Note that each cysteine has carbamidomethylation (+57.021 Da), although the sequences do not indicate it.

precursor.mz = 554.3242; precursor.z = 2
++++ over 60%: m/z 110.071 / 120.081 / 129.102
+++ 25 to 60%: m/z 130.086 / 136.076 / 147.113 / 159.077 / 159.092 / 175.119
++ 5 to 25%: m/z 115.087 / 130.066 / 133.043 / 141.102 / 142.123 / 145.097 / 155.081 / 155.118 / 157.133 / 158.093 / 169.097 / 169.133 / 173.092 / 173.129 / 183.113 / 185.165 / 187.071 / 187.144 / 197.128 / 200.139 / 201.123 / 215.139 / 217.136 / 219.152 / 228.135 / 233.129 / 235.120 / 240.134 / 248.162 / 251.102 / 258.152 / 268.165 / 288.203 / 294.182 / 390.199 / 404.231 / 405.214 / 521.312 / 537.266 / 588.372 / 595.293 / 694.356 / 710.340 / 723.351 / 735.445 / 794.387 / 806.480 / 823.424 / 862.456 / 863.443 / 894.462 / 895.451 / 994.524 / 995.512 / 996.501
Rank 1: LSTAFVQLTK
Confidence: near certain
Other contenders: none in contention
Molecular formula: C51H86N12O15
Precursor error: +0.3 ppm
Intensity explained: 32%
Bond coverage: 6 of 9
Precursor neutral mass: 1106.634 Da
Ion assignments:
120.081  imm. F
129.102  y(1)-H2O
130.086  y(1)-NH3
147.113  y(1)
173.129  a(2)
183.113  b(2)-H2O
201.123  b(2)
248.162  y(2)
588.372  y(5)
735.445  y(6)
806.480  y(7)
Probably co-isolated: ITALDEFATK, 2+, precursor 554.80. Ions: b(2) 215.139, y(6) 710.340, y(7) 823.424, y(8) 894.462, y(9) 995.512

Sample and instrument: Biological source: Oryctolagus cuniculus. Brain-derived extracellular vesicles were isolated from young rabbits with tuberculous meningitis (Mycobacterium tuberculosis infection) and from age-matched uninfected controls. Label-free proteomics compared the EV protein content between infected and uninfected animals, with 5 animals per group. Conditions of this sample: material: brain-derived extracellular vesicles. The protein sample was treated with trypsin for digestion. Acquired on Orbitrap Exploris 240.